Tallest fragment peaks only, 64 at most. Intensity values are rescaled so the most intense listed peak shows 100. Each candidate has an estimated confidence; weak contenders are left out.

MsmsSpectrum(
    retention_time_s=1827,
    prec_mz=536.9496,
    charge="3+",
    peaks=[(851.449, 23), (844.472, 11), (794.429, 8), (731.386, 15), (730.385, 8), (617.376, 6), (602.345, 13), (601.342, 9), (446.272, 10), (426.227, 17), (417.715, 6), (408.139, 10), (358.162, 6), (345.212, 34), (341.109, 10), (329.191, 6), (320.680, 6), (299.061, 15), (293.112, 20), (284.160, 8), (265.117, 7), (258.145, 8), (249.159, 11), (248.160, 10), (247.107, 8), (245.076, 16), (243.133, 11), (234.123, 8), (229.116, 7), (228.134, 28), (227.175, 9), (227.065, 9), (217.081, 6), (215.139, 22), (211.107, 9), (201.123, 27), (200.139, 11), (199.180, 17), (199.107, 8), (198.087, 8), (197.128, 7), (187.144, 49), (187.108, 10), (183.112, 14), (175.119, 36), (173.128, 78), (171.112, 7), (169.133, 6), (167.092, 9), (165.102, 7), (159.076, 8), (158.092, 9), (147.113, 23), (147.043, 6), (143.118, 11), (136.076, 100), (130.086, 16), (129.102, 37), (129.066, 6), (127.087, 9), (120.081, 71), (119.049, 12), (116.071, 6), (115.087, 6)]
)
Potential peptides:
* SLTLEDVPNH[+57.0215]GTIR | possible, 40%
* other | possible, 60%
Precursor neutral mass: 1607.827 Da
Peak annotations: 175.119 -> y(1) | 446.272 -> y(4) | 320.680 -> y(5)^2 | 851.449 -> y(7) | 426.227 -> y(7)^2 | 201.123 -> b(2) | 158.092 -> y(1)-NH3 | 417.715 -> y(7)-NH3^2 | 183.112 -> b(2)-H2O | 284.160 -> b(3)-H2O | 173.128 -> a(2) | 358.162 -> internal LED

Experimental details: Enzyme: trypsin. Acquired with HCD fragmentation.